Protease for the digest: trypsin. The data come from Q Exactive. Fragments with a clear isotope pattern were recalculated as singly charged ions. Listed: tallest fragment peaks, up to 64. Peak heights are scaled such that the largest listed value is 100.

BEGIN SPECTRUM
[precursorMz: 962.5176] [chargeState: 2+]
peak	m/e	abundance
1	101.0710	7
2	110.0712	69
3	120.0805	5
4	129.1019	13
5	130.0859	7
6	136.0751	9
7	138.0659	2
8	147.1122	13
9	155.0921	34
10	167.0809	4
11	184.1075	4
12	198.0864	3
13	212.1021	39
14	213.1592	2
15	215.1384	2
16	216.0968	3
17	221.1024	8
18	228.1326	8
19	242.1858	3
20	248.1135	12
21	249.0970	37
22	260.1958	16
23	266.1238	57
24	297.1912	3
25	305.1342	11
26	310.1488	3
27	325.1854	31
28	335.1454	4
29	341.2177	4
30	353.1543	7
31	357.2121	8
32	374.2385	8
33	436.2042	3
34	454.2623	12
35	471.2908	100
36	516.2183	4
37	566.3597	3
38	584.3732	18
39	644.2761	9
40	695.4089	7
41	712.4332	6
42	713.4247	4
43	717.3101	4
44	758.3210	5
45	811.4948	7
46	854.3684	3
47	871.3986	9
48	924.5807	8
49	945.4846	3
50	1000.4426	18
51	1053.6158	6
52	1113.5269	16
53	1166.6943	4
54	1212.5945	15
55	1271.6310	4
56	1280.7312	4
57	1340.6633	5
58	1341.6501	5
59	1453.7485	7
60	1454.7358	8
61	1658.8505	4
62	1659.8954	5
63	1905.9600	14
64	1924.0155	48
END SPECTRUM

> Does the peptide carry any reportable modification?
None to report.

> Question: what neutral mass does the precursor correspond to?
M = (m/z − 1.00728) × 2 = 1923.021 Da.

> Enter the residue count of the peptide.
Residues: 16.

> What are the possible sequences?
HQSYQNLELVQLPNLK (confidence 99%)

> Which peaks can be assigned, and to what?
147.1122 [y1], 260.1958 [y2], 374.2385 [y3], 471.2908 [y4], 584.3732 [y5], 712.4332 [y6], 811.4948 [y7], 924.5807 [y8], 1053.6158 [y9], 266.1238 [b2], 353.1543 [b3], 516.2183 [b4], 644.2761 [b5], 758.3210 [b6], 871.3986 [b7], 1000.4426 [b8], 1113.5269 [b9], 1212.5945 [b10], 1340.6633 [b11], 1453.7485 [b12], 129.1019 [y1-H2O], 130.0859 [y1-NH3], 242.1858 [y2-H2O], 357.2121 [y3-NH3], 454.2623 [y4-NH3], 695.4089 [y6-NH3], 248.1135 [b2-H2O], 249.0970 [b2-NH3], 335.1454 [b3-H2O], 854.3684 [b7-NH3], 1924.0155 [prec], 184.1075 [PN-CO internal], 198.0864 [QS-H2O internal], 212.1021 [PN internal], 213.1592 [LV internal], 216.0968 [QS internal], 228.1326 [NL internal], 325.1854 [LPN internal], 341.2177 [LVQ internal], 101.0710 [immonium Q], 110.0712 [immonium H], 136.0751 [immonium Y]

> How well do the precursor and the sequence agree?
m/z calculated: 962.5180. Resulting error: -0.4 ppm.

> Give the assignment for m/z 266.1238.
Ion b2 is the peak at m/z 266.1238: the first 2 residues (HQ), charge 1+.

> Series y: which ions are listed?
y1, y2, y3, y4, y5, y6, y7, y8 and y9.